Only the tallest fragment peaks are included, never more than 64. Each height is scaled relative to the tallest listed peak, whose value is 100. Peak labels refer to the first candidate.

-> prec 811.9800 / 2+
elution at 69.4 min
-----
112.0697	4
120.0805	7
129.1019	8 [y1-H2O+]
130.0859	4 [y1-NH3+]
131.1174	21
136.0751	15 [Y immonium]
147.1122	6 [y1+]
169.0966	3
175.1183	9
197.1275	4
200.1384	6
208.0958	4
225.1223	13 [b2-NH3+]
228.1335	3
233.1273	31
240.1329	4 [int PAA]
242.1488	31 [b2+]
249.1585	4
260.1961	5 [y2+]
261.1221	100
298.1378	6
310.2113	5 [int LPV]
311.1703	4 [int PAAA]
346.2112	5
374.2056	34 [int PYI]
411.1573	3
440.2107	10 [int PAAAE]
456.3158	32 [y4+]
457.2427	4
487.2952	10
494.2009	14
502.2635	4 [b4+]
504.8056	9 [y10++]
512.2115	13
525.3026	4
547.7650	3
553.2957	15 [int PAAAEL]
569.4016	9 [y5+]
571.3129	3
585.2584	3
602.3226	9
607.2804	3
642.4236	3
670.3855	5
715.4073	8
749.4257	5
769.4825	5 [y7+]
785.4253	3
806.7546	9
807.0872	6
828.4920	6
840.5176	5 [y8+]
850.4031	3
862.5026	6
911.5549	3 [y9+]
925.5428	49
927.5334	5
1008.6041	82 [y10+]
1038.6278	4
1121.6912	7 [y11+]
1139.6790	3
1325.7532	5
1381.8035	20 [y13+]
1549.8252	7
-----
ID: LQPYIPAAAELPVLK (99%)
Mods: none | Chemical formula: C78H127N17O20 | Calculated mass: 1621.9443 Da | Bond coverage: 10 of 14 | Precursor neutral mass: 1621.945 Da | Residues whose order the peaks leave open: L1-Q2, P3-Y4, A9-E10, P12-V13

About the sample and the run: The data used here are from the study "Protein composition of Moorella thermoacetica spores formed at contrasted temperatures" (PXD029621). Species of origin: Moorella thermoacetica ATCC 39073. Conditions of this sample: strain: ATCC 39073; material: spores; treatment: sporulation at 55 °C; medium: meat liver agar; extract: total spore protein extract. Digestion enzyme: trypsin. Measured on Exactive Plus (HCD).